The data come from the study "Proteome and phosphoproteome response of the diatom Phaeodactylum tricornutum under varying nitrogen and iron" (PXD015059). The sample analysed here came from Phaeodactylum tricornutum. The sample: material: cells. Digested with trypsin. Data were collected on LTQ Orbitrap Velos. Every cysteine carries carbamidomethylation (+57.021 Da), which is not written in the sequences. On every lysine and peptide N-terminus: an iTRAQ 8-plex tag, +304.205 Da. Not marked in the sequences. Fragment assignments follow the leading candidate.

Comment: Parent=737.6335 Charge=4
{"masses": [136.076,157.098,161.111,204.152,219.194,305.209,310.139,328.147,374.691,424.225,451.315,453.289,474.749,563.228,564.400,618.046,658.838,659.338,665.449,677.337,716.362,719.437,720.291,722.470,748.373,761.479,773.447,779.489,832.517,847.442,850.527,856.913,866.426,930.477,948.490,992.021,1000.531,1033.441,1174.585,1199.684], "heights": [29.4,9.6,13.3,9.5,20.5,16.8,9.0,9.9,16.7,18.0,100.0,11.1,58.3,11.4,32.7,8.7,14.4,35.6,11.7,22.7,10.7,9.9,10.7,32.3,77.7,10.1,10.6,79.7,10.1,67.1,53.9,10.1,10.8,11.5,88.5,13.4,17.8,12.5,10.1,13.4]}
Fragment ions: 451.315: y(1) | 564.400: y(2) | 665.449: y(3) | 722.470: y(4) | 779.489: y(5) | 850.527: y(6) | 1199.684: y(9) | 1000.531: y(17)(2+) | 677.337: b(4) | 748.373: b(5) | 847.442: b(6) | 948.490: b(7) | 1174.585: b(9) | 761.479: y(5)-18 | 832.517: y(6)-18 | 930.477: b(7)-18 | 310.139: int(TPE-18) | 328.147: int(TPE) | 136.076: Imm-Y | 305.209: whole tag
Assignment: ADEGAVTPETETGSVYSVAGGTIK
Estimated probability: 99%
Could also be: none close
Modified residues: only the fixed ones
Molecular formula: C113[13C]14H207N31[15N]2O46
Calculated monoisotopic mass: 2946.5283 Da
Intensity explained: 69%
Backbone bonds with an ion: 12 of 23
Protein: Uncharacterized protein (PHATRDRAFT_47573, B7G451)
Residues: 236-259
Observed mass: 2946.505 Da
Termini: one end was not made by the enzyme
Stretches of unproven order: A1-G4, P8-E9, T10-V15, Y16-V18